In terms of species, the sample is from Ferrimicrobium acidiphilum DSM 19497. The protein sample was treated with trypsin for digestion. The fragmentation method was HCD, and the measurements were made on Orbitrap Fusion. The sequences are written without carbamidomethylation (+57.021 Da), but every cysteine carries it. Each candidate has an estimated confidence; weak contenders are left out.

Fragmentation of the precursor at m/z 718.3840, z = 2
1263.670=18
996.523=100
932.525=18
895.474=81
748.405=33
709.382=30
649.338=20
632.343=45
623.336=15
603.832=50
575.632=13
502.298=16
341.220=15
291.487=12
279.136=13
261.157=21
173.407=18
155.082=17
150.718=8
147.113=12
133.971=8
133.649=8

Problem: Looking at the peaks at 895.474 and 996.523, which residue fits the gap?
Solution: Peak-to-peak difference 101.049; matches threonine (T), residue mass 101.048.

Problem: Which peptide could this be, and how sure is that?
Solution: ATGPLTFVM(+15.99)QLNK (0.99)

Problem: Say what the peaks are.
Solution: y1 at 147.11, b2-H2O at 155.08, y2 at 261.16, y4 at 502.30, y10++ at 603.83, y11-H2O++ at 623.34, y11++ at 632.34, y5 at 649.34, p-H2O++ at 709.38, y6 at 748.41, y7 at 895.47, y8-CH4SO at 932.53, y8 at 996.52, y11 at 1263.67

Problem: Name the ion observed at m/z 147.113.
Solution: m/z 147.113 corresponds to y1, i.e. the last residue (K), charge 1+.

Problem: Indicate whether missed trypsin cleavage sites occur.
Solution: Zero missed sites.

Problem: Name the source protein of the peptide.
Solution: Oligopeptide-binding protein AppA (appA1, A0A0D8FR19), residues 165 to 177.

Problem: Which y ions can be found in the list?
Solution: y1, y2, y4, y5, y6, y7, y8, y10 and y11.